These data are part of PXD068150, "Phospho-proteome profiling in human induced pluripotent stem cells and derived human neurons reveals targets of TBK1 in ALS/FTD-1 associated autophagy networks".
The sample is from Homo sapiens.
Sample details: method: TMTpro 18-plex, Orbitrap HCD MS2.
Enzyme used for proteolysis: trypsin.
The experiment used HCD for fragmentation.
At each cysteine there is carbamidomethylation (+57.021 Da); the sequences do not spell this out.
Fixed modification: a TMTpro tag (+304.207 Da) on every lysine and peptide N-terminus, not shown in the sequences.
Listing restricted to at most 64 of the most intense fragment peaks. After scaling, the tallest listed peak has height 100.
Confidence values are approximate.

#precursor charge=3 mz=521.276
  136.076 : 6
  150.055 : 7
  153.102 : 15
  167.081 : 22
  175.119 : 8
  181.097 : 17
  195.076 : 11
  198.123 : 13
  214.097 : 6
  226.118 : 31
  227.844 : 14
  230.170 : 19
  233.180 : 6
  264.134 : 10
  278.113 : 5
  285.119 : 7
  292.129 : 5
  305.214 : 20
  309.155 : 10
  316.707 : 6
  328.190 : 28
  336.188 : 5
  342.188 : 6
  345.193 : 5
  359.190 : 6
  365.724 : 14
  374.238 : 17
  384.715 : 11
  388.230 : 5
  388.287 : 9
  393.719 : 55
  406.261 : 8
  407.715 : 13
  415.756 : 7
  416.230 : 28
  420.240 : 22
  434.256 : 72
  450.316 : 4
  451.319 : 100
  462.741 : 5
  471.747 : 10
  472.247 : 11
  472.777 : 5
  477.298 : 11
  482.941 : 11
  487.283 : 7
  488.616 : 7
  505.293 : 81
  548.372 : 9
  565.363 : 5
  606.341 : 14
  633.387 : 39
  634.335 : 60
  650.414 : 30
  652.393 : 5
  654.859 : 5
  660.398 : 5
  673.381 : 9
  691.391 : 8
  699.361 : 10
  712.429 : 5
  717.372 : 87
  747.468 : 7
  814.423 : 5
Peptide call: EAET(ph)PQAK
Probability: 99%
Close rivals: n/a
Molecular formula: C52[13C]14H111N12[15N]4O24P
Monoisotopic mass: 1560.8046 Da
Explained intensity: 57%
Backbone bonds with an ion: 6 of 7
From protein: Nucleolar and coiled-body phosphoprotein 1 (NOLC1, Q14978)
Location: 594-601
Organism: Homo sapiens
Precursor neutral mass: 1560.806 Da
Matched peaks:
198.12,int PQ-CO
226.12,int PQ
305.21,cleaved tag
365.72,y4-NH3++
374.24,y4++
406.26,a1+
415.76,y5-H3PO4++
434.26,b1+
451.32,y1+
477.30,a2+
487.28,b2-H2O+
488.62,precursor-H3PO4+++
505.29,b2+
606.34,a3+
633.39,y3-NH3+
634.34,b3+
650.41,y3+
717.37,b4-H3PO4+
747.47,y4+
814.42,b5-H3PO4+